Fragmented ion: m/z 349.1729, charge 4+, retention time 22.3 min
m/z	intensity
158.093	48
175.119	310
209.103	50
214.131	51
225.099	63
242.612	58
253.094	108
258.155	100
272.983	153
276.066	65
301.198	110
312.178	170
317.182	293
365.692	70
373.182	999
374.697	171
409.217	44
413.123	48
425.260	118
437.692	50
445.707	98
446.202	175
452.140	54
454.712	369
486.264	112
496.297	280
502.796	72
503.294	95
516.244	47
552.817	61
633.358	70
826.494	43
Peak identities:
  158.093 y1-NH3
  175.119 y1
  209.103 internal-HA
  225.099 internal-DH-CO
  253.094 internal-DH
  258.155 b2
  276.066 internal-C(cam)D
  312.178 y2
  317.182 y5++
  365.692 y6-H2O++
  373.182 b3
  374.697 y6++
  413.123 internal-C(cam)DH
  425.260 y3
  445.707 y7-H2O++
  446.202 y7-NH3++
  454.712 y7++
  486.264 b4
  496.297 y4
  633.358 y5
First choice: RTDLC(cam)DHALHR (firm)
Calculated mass: 1392.6681 Da | Precursor mass error: -4.0 ppm | Matched intensity: 82% | Bonds covered: 9 of 10 | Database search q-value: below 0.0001 | From protein: Canopy FGF signaling regulator 2 (Cnpy2, G3HRP2) | Protein positions: 167-177 | Residues the ladder does not order: R1-T2

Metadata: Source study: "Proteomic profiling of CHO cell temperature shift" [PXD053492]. The sample derives from Cricetulus griseus. Sample conditions: strain: CHO-K1 (monoclonal antibody producing); material: cells; medium: SFM-II; treatment: 37 °C (no shift). The digest was prepared with trypsin. Fragmentation by HCD; spectra measured on Orbitrap Eclipse.